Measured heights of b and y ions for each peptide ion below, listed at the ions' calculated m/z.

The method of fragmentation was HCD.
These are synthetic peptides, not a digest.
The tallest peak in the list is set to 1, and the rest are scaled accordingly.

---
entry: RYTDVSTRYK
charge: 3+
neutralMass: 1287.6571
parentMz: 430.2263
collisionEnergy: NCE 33
mzs: [147.113,310.176,320.172,327.682,377.216,421.219,466.277,490.251,536.246,567.325,635.315,654.357,753.425]
intensities: [0.19,0.03,0.07,0.06,0.03,0.12,0.03,0.07,1.00,0.20,0.09,0.65,0.05]
ion: ["y1","y2","b2","y5++","y6++","b3","y3","b8++","b4","y4","b5","y5","y6"]

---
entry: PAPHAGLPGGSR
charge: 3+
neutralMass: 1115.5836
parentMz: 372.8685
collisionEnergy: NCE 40
mzs: [169.097,175.119,202.108,237.127,237.627,266.137,319.172,376.194,403.209,473.247,474.246,531.267,643.352,644.352,714.389]
intensities: [0.30,0.69,0.37,0.25,0.29,0.21,0.16,1.00,0.27,0.84,0.21,0.12,0.11,0.09,0.18]
ion: ["b2","y1","b4++","y5++","b5++","b6++","y3","y4","b4","y5","b5","b6","y7","b7","y8"]

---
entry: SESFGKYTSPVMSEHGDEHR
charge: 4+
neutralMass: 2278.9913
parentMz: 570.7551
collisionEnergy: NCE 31
mzs: [175.119,186.087,217.082,304.114,312.178,375.668,431.860,441.220,483.705,549.225,591.606,592.285,598.759,610.613,613.269,647.286,659.635,688.646,690.802,741.326,750.328,799.362,822.857,966.402,987.442,1097.443]
intensities: [0.25,0.04,0.68,0.10,0.20,0.17,0.52,0.12,0.15,0.54,0.06,0.05,0.24,0.15,0.29,1.00,0.17,0.81,0.27,0.28,0.25,0.11,0.31,0.15,0.07,0.10]
ion: ["y1","y4+++","b2","b3","y2","y6++","y11+++","y3","y8++","y9++","y15+++","b11++","y10++","y16+++","y5","y11++","y17+++","y18+++","y12++","y13++","y6","b7","y14++","y8","b9","y9"]

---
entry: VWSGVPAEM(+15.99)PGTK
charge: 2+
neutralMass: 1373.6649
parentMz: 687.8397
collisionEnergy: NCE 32
mzs: [147.113,248.160,286.155,305.182,373.187,402.235,423.705,430.208,473.239,529.277,549.270,678.313,749.350,846.403,945.471,1002.492,1089.525]
intensities: [0.01,0.01,0.30,0.01,0.04,0.30,0.09,0.15,0.01,0.09,0.07,0.04,0.03,1.00,0.03,0.06,0.25]
ion: ["y1","y2","b2","y3","b3","y4","y8++","b4","y9++","b5","y5","y6","y7","y8","y9","y10","y11"]